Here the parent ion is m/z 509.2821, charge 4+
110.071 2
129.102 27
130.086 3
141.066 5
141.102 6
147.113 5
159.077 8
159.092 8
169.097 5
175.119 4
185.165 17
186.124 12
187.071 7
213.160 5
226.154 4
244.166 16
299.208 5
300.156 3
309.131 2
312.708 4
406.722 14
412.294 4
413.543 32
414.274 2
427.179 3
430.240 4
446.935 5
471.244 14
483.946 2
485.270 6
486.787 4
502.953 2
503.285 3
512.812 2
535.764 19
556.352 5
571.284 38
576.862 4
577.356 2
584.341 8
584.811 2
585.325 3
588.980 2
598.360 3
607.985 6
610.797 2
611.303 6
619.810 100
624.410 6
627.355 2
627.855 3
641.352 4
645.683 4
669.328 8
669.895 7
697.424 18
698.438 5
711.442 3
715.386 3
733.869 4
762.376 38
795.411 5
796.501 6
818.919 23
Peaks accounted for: y1 +R 175.119; y4 +PAS 430.240; y6 +ER 715.386; y7++ +P 406.722; y8++ +E 471.244; y9++ +E 535.764; y10++ +A 571.284; y11++ +P 619.810; y11+++ 413.543; y13++ +EV 733.869; y14++ +G 762.376; y15++ +I 818.919; y16+++ +K 588.980; y17+++ +G 607.985; y18+++ +L 645.683; b2 +VL 213.160; b7 697.424; b8 +V 796.501; y7-NH3 795.411; y11-NH3++ 611.303; a2 185.165; internal AS-H2O 141.066; internal PA-CO 141.102; internal AS 159.077; internal PA 169.097; internal GK 186.124; internal GE 187.071; internal LGK 299.208; internal IGE 300.156; internal LGKI 412.294; internal PAEE 427.179
Peptide call: VLGKIGEVPAEEPERPASR
Conf.: 0.99
Mods: none
Chemical formula: C88H148N26O29
Calculated monoisotopic mass: 2033.0906 Da
Matched intensity: 72%
Cleavages seen: 15 of 18
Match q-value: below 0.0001
Organism: Akkermansia muciniphila
Observed mass: 2033.099 Da

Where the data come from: Organism of origin: Akkermansia muciniphila ATCC BAA-835. Conditions of this sample: strain: MucT (ATCC BAA-835); material: cells; medium: basal medium; treatment: vehicle control; time: 12 h. Digestion enzyme: trypsin. Acquisition: HCD on Orbitrap Exploris 480.